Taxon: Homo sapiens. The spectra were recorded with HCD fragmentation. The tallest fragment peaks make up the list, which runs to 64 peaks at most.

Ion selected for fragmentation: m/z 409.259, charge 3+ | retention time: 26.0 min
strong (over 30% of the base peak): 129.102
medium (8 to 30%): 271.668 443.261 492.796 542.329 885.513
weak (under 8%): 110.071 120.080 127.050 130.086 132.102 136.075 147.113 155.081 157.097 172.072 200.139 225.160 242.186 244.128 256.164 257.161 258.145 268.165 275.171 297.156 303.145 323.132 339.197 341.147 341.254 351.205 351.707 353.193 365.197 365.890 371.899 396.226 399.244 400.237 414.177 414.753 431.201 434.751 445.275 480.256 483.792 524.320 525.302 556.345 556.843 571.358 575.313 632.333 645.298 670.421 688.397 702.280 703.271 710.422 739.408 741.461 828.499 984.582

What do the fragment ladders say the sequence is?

A precursor at m/z 409.259 with charge 3+ means a neutral mass of 1224.755 Da.

y ions in order from the C-terminus, measured from water plus a proton (19.018):
y1 147.113: +128.095 = K
y2 275.171: +128.058 = Q
y4 445.275: +170.104 = a gap (could be A + V, or G + L/I, in either order)
y5 542.329: +97.054 = P
y6 670.421: +128.092 = K
y7 741.461: +71.040 = A
y8 828.499: +87.038 = S
y9 885.513: +57.014 = G
y10 984.582: +99.069 = V
From the end of the y ladder to the whole peptide (MH+): 241.18 = a gap (could be K + L/I, in either order)

Starting from a proton (1.007), the b series reads from the N-terminus:
b2 242.186: +241.179 = a gap (could be K + L/I, in either order)
b3 341.254: +99.068 = V
b? 556.345: +215.091 = a gap (could be N + T, or Q + S, in either order)

Reading, N- to C-terminus: <gap 241.179>VGSAKP<gap 170.104>QK (unresolved stretches are given as masses).

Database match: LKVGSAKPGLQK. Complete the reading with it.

Gap 241.179 -> LK (241.179)
Gap 170.104 -> GL (170.106)
Whole peptide: calculated 1224.755 Da, measured 1224.755.

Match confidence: secure
Fragment annotation:
* 147.113 = y1
* 275.171 = y2
* 445.275 = y4
* 542.329 = y5
* 271.668 = y5++
* 670.421 = y6
* 741.461 = y7
* 828.499 = y8
* 414.753 = y8++
* 885.513 = y9
* 443.261 = y9++
* 984.582 = y10
* 492.796 = y10++
* 556.843 = y11++
* 242.186 = b2
* 341.254 = b3
* 556.345 = b6
* 129.102 = y1-H2O
* 130.086 = y1-NH3
* 257.161 = y2-H2O
* 258.145 = y2-NH3
* 525.302 = y5-NH3
* 434.751 = y9-NH3++
* 483.792 = y10-H2O++
* 225.160 = b2-NH3
* 155.081 = int(PG)
* 157.097 = int(VG)
* 200.139 = int(AK)
* 244.128 = int(VGS)
* 268.165 = int(PGL)
* 396.226 = int(PGLQ)